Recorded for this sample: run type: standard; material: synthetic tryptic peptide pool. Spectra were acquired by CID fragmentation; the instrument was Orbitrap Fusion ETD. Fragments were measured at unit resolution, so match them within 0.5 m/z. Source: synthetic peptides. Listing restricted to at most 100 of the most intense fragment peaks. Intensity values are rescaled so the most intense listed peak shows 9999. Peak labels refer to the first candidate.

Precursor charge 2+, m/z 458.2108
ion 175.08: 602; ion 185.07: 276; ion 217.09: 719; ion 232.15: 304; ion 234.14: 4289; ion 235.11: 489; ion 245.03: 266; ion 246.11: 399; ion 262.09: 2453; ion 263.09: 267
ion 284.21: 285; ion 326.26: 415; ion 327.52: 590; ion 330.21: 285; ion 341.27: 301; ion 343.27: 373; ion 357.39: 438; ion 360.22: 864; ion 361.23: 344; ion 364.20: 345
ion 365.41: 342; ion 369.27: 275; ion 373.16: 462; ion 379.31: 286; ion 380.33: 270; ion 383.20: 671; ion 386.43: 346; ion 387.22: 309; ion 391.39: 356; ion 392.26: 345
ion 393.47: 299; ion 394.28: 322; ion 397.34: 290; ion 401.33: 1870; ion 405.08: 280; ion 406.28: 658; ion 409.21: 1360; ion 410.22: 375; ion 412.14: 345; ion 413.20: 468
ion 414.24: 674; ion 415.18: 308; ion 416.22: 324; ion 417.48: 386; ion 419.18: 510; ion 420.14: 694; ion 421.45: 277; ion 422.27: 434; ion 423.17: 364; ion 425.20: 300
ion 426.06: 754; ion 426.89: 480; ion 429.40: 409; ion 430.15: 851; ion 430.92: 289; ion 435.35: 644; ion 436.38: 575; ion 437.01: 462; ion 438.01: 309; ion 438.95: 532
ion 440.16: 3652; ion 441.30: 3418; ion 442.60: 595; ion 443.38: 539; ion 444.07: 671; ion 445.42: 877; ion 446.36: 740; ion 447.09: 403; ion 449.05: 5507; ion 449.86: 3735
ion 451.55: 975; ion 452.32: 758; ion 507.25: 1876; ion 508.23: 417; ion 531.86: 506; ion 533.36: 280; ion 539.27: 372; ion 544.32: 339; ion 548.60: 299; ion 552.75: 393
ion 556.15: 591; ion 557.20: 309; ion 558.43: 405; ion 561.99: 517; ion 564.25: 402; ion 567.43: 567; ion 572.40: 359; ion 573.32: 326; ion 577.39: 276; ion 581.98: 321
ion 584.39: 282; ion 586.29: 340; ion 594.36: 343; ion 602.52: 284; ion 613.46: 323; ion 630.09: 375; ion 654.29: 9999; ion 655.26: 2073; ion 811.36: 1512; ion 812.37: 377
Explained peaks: y1 +R (175.08); y2 +A (246.11); y3 +N (360.22); y4 +M(+15.99) (507.25); y5 +F (654.29); y6++ +F (401.33); b2 +NF (262.09); b3 +F (409.21); b4 +M(+15.99) (556.15); a2 (234.14); parent-H2O++ (449.05); b3 isotope (410.22); y4 isotope (508.23); y5 isotope (655.26)
What it could be:
1. NFFM(+15.99)NAR | 99%
PTMs: oxidation on M4
Elemental formula: C40H58N12O11S
Precursor mass error: +0.2 ppm
Cleavages seen: 6 of 6
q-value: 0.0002
Observed mass: 914.407 Da